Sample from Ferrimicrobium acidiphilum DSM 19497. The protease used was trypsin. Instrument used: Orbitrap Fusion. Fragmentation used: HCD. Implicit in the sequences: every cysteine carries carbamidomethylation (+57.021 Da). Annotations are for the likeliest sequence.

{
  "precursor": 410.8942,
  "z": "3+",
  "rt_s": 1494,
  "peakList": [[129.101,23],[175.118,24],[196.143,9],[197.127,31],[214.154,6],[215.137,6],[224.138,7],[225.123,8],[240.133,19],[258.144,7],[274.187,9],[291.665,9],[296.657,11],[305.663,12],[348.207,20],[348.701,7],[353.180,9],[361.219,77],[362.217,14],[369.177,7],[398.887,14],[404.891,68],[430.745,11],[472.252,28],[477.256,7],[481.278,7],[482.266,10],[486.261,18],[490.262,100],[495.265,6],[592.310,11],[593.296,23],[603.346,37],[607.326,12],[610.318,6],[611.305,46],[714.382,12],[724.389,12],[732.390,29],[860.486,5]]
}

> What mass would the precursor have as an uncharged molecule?
The calculation (m/z − 1.00728) × 3 returns 1229.661 Da.

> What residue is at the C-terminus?
R = arginine.

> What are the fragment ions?
175.12,y1
274.19,y2
361.22,y3
490.26,y4
603.35,y5
732.39,y6
860.49,y7
430.75,y7^2
495.27,y8^2
472.25,y4-18
714.38,y6-18
486.26,y8-18^2
224.14,b2-18
225.12,b2-17
353.18,b3-18
481.28,b4-18
482.27,b4-17
610.32,b5-18
611.31,b5-17
305.66,b5-18^2
724.39,b6-17
214.15,a2
404.89,precursor-18^3
240.13,int EK-18
258.14,int EK

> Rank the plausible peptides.
#1 QLEKEIQ(+0.98)SVR (99%)

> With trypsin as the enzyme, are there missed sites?
Missed cleavages: 1; C-terminal to K4.

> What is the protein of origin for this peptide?
DNA-directed RNA polymerase subunit beta' (rpoC, A0A0D8FX28), residues 207 to 216.

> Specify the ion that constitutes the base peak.
m/z 490.262 is due to y4, that is, the last 4 residues (QSVR), charge 1+.

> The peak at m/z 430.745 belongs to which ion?
m/z 430.745 represents y7^2, namely the last 7 residues (KEIQSVR), charge 2+.